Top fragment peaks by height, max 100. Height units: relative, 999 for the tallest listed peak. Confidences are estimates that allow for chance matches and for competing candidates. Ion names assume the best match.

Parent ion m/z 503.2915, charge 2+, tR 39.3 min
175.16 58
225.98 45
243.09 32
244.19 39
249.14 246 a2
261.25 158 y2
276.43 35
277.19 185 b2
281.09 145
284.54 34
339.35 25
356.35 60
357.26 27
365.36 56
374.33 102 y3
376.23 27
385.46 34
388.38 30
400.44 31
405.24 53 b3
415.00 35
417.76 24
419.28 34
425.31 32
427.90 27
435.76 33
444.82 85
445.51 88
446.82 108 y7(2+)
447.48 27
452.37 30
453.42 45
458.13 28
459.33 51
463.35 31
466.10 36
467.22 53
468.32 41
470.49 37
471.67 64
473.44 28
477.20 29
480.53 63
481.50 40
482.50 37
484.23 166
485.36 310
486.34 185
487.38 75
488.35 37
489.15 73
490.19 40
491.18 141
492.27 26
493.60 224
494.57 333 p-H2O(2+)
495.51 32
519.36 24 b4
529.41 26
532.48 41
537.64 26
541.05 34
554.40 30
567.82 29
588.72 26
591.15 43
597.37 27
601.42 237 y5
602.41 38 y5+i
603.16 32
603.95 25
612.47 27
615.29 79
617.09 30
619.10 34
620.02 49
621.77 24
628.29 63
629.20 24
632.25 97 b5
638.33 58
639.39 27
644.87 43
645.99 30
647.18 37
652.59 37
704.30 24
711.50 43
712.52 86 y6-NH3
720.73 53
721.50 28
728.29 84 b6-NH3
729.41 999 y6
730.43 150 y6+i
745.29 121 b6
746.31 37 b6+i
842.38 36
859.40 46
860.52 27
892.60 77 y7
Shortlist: {"LYQNLLNK": "confident"}
Modifications: none; Chemical formula: C46H76N12O13; Calculated monoisotopic mass: 1004.5655 Da; Precursor mass error: +2.9 ppm; Bonds covered: 6 of 7; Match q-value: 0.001; Precursor neutral mass: 1004.568 Da; Order taken from the database: N7-K8

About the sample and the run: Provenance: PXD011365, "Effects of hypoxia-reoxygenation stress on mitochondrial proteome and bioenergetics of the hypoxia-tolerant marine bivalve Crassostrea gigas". The sample analysed here came from Magallana gigas. Sample details: material: gill mitochondria. The proteins had been digested by trypsin. Ions fragmented via CID. Fragment masses are of low resolution, good to about 0.5 m/z.